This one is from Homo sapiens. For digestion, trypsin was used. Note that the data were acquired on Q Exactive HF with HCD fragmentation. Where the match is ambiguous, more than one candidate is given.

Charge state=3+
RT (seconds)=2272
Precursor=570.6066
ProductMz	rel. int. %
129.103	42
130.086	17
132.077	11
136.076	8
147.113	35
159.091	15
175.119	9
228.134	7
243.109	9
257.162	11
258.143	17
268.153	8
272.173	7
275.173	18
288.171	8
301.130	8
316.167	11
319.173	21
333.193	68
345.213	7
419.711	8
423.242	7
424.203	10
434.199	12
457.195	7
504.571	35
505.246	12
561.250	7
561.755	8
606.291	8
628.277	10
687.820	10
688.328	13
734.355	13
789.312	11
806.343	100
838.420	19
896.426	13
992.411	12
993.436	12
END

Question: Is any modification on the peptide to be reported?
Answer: Yes. Modification(s): carbamidomethylation on H11.

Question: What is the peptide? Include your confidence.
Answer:
#1 TPHYGSQTPLH(+57.02)DGSR	0.90

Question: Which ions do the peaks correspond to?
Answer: [(175.12, "y(1)"), (319.17, "y(3)"), (434.20, "y(4)"), (628.28, "y(5)"), (838.42, "y(7)"), (419.71, "y(7)(2+)"), (606.29, "y(11)(2+)"), (687.82, "y(12)(2+)"), (504.57, "y(13)(3+)"), (136.08, "imm(Y)"), (688.33, "y(12)(2+) isotope")]